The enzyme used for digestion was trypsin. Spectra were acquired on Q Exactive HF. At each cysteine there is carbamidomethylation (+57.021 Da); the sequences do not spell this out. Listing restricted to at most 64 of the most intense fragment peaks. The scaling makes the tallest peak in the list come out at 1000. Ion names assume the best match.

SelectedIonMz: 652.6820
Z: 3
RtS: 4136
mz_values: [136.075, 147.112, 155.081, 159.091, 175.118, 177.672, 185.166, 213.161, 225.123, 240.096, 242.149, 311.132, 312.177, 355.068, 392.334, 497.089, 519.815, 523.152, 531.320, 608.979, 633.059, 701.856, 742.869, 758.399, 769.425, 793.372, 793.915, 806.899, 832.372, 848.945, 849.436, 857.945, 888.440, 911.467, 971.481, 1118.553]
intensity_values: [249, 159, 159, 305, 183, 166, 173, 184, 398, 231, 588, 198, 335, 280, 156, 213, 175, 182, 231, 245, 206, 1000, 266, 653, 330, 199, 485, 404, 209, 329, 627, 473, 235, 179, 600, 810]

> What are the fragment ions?
175.12 = y1; 225.12 = b2-NH3; 242.15 = b2; 701.86 = y12++; 758.40 = y13++; 769.43 = y6; 793.92 = y14++; 848.95 = y15-H2O++; 849.44 = y15-NH3++; 857.95 = y15++; 971.48 = y8; 1118.55 = y9

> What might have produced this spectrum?
LQQAIGNIFSDKEIHSR (99%)